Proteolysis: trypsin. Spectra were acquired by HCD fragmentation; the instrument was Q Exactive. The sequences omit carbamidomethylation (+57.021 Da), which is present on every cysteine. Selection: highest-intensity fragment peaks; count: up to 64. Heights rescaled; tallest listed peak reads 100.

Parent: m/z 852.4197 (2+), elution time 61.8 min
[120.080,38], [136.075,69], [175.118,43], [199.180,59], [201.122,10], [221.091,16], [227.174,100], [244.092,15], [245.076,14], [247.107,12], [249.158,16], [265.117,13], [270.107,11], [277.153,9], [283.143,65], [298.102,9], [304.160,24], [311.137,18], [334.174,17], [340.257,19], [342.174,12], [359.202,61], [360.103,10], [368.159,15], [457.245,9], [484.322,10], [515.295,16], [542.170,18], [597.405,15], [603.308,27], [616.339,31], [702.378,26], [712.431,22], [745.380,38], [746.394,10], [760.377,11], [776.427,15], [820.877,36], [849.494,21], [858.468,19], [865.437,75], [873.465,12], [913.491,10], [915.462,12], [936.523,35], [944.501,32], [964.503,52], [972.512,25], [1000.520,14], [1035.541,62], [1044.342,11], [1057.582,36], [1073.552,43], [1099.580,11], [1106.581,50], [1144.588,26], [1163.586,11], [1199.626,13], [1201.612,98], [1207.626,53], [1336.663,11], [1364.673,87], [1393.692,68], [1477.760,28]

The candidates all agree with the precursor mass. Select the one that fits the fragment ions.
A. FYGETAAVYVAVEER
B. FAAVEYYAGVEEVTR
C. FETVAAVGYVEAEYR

FYGETAAVYVAVEER, labeled A.

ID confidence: 0.99
Peak identities: 865.437 -> y7, 136.075 -> imm(Y), 1393.692 -> y13, 283.143 -> a2, 1035.541 -> y9, 1207.626 -> y11, 964.503 -> y8, 1106.581 -> y10, 175.118 -> y1, 120.080 -> imm(F), 603.308 -> y5, 702.378 -> y6, 304.160 -> y2, 311.137 -> b2, 334.174 -> internal-AVY, 368.159 -> b3, 1336.663 -> y12